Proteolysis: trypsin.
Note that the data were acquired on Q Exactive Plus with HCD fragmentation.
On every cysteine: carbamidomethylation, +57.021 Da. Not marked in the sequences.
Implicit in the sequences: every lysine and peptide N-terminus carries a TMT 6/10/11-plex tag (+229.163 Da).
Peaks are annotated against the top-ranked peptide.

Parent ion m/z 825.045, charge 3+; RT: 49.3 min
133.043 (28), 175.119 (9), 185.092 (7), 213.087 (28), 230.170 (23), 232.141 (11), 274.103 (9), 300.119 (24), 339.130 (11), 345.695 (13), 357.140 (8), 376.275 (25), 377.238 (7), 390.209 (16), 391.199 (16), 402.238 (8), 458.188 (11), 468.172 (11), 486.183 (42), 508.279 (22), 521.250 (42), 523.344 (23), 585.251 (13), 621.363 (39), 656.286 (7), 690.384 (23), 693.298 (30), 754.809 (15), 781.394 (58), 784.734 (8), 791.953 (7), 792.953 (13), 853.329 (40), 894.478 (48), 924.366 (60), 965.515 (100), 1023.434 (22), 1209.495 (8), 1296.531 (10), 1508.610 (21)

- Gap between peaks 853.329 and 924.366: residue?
  gap=71.037; residue=alanine (A); residue mass=71.037

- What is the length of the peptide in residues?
  The peptide has 21 residues.

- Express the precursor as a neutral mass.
  Take the m/z, subtract 1.00728, multiply what remains by 3, and you get 2472.113 Da.

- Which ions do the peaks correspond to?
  [(175.119, "y1"), (232.141, "y2"), (390.209, "y4"), (521.250, "y5"), (693.298, "y7"), (853.329, "y8"), (924.366, "y9"), (1023.434, "y10"), (1209.495, "y12"), (1296.531, "y13"), (1508.610, "y15"), (754.809, "y15(2+)"), (377.238, "b1"), (508.279, "b2"), (621.363, "b3"), (781.394, "b4"), (894.478, "b5"), (965.515, "b6"), (185.092, "internal-PD-28"), (213.087, "internal-PD"), (274.103, "internal-SGE"), (300.119, "internal-PDS"), (357.140, "internal-PDSG"), (486.183, "internal-PDSGE"), (585.251, "internal-PDSGEV"), (133.043, "imm(C(cam))"), (230.170, "cleaved tag")]

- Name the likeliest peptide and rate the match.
  #1 FMICLAPDSGEVACGDMGTGR (confidence 99%)